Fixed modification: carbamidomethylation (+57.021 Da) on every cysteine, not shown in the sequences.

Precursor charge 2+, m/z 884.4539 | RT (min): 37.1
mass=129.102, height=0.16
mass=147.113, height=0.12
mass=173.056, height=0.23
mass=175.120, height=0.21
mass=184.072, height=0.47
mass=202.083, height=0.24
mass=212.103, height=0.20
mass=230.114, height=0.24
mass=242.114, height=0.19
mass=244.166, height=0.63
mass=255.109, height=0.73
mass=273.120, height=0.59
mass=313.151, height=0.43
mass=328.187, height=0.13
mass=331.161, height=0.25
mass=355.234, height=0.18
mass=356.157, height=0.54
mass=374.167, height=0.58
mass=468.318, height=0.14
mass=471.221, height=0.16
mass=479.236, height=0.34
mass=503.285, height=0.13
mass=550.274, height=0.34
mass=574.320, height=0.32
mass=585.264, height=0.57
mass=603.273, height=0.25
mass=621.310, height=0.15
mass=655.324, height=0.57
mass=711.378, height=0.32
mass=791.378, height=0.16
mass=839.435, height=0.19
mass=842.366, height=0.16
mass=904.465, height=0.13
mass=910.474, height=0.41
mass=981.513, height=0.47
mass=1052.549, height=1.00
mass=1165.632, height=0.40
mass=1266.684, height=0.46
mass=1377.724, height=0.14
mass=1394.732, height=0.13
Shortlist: {"[+43.0058]-ASATQTIAAAQHAASTPK": "near certain"}
Intensity explained: 77% | Protein: Talin-1 (TLN1, Q9Y490) | Taxon: Homo sapiens | Precursor neutral mass: 1766.893 Da | Order not shown by the fragments: A1-S2, A14-T16
What each peak is:
mz,ion
147.113,y1
244.166,y2
503.285,y5
574.320,y6
711.378,y7
839.435,y8
910.474,y9
981.513,y10
1052.549,y11
1165.632,y12
1266.684,y13
1394.732,y14
202.083,b2
273.120,b3
374.167,b4
603.273,b6
129.102,y1-H2O
328.187,y3-NH3
1377.724,y14-NH3
184.072,b2-H2O
255.109,b3-H2O
356.157,b4-H2O
585.264,b6-H2O
212.103,int. TQ-H2O
230.114,int. TQ
313.151,int. TQT-H2O
331.161,int. TQT

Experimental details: Sample from Homo sapiens. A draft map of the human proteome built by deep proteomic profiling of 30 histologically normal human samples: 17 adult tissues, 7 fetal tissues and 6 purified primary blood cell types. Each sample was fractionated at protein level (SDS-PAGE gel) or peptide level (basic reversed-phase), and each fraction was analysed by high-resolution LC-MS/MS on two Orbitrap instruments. Sample conditions: clinical group: histologically normal; time: adult; material: monocytes; extract: basic reversed-phase peptide fractionation; method: basic reversed-phase fractionation, LTQ Orbitrap Elite; fraction: 04. The fragments were produced by HCD.